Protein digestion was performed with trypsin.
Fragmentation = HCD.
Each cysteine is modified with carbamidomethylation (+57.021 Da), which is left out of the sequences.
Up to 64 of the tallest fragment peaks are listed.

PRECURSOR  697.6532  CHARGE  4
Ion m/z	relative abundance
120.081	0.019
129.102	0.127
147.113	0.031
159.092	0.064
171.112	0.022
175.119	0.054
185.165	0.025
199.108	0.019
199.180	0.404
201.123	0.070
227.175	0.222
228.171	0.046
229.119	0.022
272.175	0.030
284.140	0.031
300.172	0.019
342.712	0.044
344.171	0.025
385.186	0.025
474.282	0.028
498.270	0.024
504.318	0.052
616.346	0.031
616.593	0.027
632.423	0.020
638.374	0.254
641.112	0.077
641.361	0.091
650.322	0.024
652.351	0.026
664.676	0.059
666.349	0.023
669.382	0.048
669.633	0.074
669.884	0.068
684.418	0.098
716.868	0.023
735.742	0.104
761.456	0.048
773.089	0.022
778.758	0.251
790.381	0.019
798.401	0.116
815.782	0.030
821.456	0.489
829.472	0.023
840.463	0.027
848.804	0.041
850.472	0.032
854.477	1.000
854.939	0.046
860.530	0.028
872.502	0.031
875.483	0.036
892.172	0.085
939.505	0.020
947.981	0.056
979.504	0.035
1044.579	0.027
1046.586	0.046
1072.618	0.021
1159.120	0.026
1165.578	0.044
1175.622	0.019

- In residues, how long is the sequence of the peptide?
  24 residues long.

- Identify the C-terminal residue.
  The residue is arginine (R).

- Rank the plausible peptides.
  1) LIVKEYEVRSSGRVVSLSTPIIWR (99%)

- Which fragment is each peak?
  159.092  imm W
171.112  internal-TP-CO
175.119  y1
199.108  internal-TP
199.180  a2
201.123  internal-SL
227.175  b2
228.171  internal-VK
229.119  internal-EV
272.175  internal-IW-CO
300.172  internal-IW
342.712  y5(2+)
344.171  y2-NH3
474.282  y3
616.346  y21(4+)
616.593  y21(4+)+i
638.374  y17(3+)
641.112  y22(4+)
641.361  y22(4+)+i
669.382  y23(4+)
669.633  y23(4+)+i
669.884  y23(4+)+2i
684.418  y5
735.742  y19(3+)
778.758  y20(3+)
821.456  y21(3+)
829.472  y15(2+)
854.477  y22(3+)
872.502  y7
875.483  b7
892.172  y23(3+)
1072.618  y9
1159.120  y20-NH3(2+)